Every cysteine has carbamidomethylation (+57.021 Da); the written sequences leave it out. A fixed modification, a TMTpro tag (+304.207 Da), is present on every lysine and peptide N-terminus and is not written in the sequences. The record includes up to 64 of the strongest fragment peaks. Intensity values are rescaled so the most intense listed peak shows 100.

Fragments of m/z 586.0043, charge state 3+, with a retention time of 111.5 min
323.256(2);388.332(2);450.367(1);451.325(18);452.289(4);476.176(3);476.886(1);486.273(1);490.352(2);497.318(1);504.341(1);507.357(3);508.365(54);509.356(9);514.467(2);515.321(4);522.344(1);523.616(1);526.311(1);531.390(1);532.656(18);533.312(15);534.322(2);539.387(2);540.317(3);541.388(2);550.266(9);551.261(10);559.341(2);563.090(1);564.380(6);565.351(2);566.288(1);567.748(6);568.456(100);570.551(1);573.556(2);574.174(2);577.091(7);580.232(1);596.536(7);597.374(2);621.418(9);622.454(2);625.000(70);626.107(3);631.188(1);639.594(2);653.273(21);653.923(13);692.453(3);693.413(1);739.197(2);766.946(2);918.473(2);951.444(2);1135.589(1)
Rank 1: MWEEAIALGK, probability 90%
PTMs: only the fixed ones | Formula: C68[13C]14H132N14[15N]4O21S | Monoisotopic mass: 1754.9886 Da | Share of listed intensity explained: 3% | Cleavages seen: 3 of 9 | Precursor neutral mass: 1754.991 Da | Order not shown by the fragments: M1-A5, L8-K10
Marked peaks:
621.42 → y3
692.45 → y4
951.44 → b5

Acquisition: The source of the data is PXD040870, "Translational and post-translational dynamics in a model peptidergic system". The sample was taken from Rattus norvegicus. For digestion, trypsin was used. Mass spectrometer: Orbitrap Fusion Lumos. Fragmentation method: CID.